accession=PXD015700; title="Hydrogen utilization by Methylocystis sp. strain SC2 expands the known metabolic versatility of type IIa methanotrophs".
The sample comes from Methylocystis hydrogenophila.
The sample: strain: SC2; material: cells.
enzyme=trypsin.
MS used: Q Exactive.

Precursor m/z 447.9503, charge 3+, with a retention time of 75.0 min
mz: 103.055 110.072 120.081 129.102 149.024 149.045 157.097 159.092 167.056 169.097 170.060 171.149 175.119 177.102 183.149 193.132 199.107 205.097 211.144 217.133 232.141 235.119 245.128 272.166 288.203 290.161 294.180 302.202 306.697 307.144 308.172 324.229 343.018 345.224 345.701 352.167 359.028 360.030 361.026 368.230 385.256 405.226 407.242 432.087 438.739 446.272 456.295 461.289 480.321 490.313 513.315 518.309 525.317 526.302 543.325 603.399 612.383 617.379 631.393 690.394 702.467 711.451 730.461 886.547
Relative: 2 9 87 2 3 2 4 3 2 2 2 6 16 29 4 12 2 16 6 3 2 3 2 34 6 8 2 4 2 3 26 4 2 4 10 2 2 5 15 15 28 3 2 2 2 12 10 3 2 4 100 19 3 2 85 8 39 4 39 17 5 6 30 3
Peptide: GIHPLIVVGAPLR
ID confidence: firm, 99%
Calculated mass: 1340.8292 Da
Precursor error: -0.1 ppm
Share of listed intensity explained: 53%
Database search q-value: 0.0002
Protein match: Glutamine-dependent NAD(+) synthetase (nadE, A0A3G8M791)
Location: 88-100
Neutral mass: 1340.829 Da
Order not shown by the fragments: G1-H3
Ions assigned: y5 = 513.315, b6 = 631.393, y6 = 612.383, b7 = 730.461, y3 = 385.256, b3 = 308.172, b5 = 518.309, y1 = 175.119, y3-17 = 368.230, y3^2+ = 193.132, y4 = 456.295, immonium H = 110.072, b3-18 = 290.161, a6 = 603.399, internal PL = 211.144, y7 = 711.451, y2 = 288.203, a7 = 702.467, internal VG = 157.097, internal PL-28 = 183.149, a5 = 490.313, internal PLI = 324.229, b9 = 886.547, b4 = 405.226, internal HP = 235.119, internal IHPL = 461.289, internal VG-28 = 129.102, y6^2+ = 306.697, internal AP = 169.097